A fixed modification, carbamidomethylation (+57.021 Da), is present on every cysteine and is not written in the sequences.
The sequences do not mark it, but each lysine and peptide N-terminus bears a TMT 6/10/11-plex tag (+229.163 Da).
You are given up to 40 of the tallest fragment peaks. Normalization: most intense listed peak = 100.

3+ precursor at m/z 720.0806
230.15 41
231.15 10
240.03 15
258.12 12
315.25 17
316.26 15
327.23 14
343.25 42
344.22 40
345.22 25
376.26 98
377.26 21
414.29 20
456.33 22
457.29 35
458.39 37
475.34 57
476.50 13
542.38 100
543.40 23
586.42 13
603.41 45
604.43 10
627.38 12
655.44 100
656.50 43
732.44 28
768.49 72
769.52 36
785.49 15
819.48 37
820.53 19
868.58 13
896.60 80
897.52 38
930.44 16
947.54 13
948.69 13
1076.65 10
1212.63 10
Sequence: IAQLLQWEQSEQVK (confidence 99%)
Calculated mass: 2157.2199 Da
Precursor mass error: +0.0 ppm
Bond coverage: 13 of 13
From protein: Apolipoprotein B-100 (Apob, E9Q414)
Location: 577-590
Organism: Mus musculus
Assigned peaks:
ion	m/z
a1	315.25
b1	343.25
y1	376.26
y1 isotope	377.26
b2	414.29
y2-H2O	457.29
y2	475.34
y2 isotope	476.50
b3	542.38
b3 isotope	543.40
y3-NH3	586.42
y3	603.41
y3 isotope	604.43
a4	627.38
b4	655.44
b4 isotope	656.50
y4	732.44
b5	768.49
b5 isotope	769.52
y5	819.48
y5 isotope	820.53
a6	868.58
b6	896.60
b6 isotope	897.52
y6-NH3	930.44
y6	947.54
y7	1076.65

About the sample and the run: The sample was taken from Mus musculus. Proteins were subjected to digestion with trypsin. The peptides were measured on Orbitrap Eclipse. MS2 resolution: low (0.5 m/z tolerance).